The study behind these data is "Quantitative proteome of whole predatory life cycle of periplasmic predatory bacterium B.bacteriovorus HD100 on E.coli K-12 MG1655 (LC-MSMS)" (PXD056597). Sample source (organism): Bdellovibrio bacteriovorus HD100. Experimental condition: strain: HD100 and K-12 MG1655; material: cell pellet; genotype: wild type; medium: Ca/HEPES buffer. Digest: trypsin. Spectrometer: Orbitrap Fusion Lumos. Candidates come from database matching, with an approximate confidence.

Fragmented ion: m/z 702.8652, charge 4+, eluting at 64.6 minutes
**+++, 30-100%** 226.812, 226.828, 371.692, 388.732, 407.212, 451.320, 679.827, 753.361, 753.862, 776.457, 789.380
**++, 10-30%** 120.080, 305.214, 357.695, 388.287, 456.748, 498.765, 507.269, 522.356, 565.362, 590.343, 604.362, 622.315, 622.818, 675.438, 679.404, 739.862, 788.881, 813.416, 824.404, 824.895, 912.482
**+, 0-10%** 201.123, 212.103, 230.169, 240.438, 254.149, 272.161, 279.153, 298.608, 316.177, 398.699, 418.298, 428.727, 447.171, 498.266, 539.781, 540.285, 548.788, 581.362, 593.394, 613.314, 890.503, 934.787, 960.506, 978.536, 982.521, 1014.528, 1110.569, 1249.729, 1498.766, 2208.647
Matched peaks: 451.320: y1, 565.362: y2, 679.404: y3, 776.457: y4, 388.732: y4 2+, 890.503: y5, 279.153: b2 2+, 371.692: b4 2+, 813.416: b5, 407.212: b5 2+, 912.482: b6, 456.748: b6 2+, 507.269: b7 2+, 622.315: b9 2+, 679.827: b10 2+, 753.361: b11 2+, 788.881: b12 2+, 824.404: b13 2+, 960.506: y6-NH3, 398.699: b5-NH3 2+, 498.266: b7-H2O 2+, 548.788: b8-H2O 2+, 613.314: b9-H2O 2+, 201.123: internal-VT, 212.103: internal-NP, 254.149: internal-AVT-H2O, 272.161: internal-AVT, 447.171: internal-TTED, 120.080: immonium F, 305.214: intact tag, 622.818: b9 2+ 13C, 753.862: b11 2+ 13C
Rank 1: (+304.21)-HDGQAVTTEDFAAAISNPNNK(+304.21)
Match confidence: 99%
Not ruled out: none
Modified residues: a TMTpro tag on the N-terminus and a TMTpro tag on K21 | Chemical formula: C108[13C]14H192N30[15N]4O41 | Mass error: -0.7 ppm | Matched intensity: 64% | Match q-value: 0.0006 | From protein: Aminopeptidase N (pepN, Q6MK88) | Position in protein: 409-429 | Species: Bdellovibrio bacteriovorus | Order not shown by the fragments: H1-D2, G3-Q4, T8-E9, A14-S16